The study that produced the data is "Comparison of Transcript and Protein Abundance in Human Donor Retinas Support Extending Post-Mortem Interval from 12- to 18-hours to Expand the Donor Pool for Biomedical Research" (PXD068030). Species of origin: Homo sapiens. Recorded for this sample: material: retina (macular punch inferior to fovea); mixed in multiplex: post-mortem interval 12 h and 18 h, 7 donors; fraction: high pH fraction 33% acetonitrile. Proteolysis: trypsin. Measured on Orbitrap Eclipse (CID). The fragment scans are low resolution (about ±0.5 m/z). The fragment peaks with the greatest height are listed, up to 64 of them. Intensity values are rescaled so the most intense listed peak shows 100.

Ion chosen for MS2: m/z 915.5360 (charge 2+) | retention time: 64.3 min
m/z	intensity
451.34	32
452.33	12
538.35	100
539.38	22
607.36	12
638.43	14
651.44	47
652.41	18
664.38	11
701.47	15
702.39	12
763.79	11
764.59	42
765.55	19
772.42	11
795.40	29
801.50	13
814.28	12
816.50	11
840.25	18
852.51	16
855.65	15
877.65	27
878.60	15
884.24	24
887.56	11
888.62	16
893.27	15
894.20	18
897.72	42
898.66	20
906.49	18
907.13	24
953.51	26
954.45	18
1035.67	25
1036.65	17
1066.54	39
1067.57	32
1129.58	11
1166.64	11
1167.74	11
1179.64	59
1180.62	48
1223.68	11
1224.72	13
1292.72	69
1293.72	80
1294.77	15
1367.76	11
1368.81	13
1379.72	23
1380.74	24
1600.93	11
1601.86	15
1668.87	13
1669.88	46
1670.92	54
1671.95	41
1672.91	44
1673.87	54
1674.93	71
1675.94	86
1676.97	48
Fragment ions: 451.34 is y1 +K[+304.2071], 538.35 is y2 +S, 651.44 is y3 +I, 764.59 is y4 +L, 877.65 is y5 +L, 1035.67 is y7 +GT, 1166.64 is y8 +M, 1223.68 is y9 +G, 1367.76 is y11 +GS, 607.36 is b4, 664.38 is b5 +G, 795.40 is b6 +M, 852.51 is b7 +G, 953.51 is b8 +T, 1066.54 is b9 +L, 1179.64 is b10 +L, 1292.72 is b11 +I, 1379.72 is b12 +S, 1293.72 is y10-NH3, 906.49 is prec-H2O 2+, 452.33 is y1 isotope, 539.38 is y2 isotope, 652.41 is y3 isotope, 765.55 is y4 isotope, 878.60 is y5 isotope, 954.45 is b8 isotope, 1036.65 is y7 isotope, 1067.57 is b9 isotope, 1180.62 is b10 isotope, 1294.77 is y10-NH3 isotope, 1380.74 is b12 isotope
Top candidate: [+304.2071]-GTGSGMGTLLISK[+304.2071] (confidence 50%) / [+304.2071]-GTGSGMGTLLLSK[+304.2071] (confidence 50%)
The sequence fits with Ile and with Leu.
Neutral mass: 1829.057 Da